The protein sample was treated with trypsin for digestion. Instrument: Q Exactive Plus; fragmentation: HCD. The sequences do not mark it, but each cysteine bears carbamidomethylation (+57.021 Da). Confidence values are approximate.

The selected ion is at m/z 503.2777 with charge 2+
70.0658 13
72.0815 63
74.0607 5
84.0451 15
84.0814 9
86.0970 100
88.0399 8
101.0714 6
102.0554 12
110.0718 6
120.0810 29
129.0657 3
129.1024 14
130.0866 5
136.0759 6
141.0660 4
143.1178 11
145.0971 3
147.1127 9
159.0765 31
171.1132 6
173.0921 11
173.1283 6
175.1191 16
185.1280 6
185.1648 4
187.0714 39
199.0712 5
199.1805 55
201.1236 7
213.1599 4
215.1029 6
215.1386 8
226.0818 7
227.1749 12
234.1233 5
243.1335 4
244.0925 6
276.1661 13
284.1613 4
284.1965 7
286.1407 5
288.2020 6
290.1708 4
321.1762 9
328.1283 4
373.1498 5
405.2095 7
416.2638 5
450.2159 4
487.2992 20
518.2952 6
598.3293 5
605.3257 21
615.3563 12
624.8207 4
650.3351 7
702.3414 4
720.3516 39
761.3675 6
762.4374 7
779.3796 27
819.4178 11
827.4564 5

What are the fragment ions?
E-H2O immonium at 84.0451, K-NH3 immonium at 84.0814, L/I immonium at 86.0970, E immonium at 102.0554, y(1)-H2O at 129.1024, y(1)-NH3 at 130.0866, y(1) at 147.1127, a(2) at 199.1805, b(2) at 227.1749, y(3) at 321.1762, y(4) at 450.2159, y(6) at 650.3351, y(7)-H2O at 761.3675, y(7) at 779.3796

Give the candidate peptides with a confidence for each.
{"LIESIESSK": "99%"}

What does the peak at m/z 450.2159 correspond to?
The signal at m/z 450.2159 corresponds to y(4), namely the last 4 residues (ESSK), charge 1+.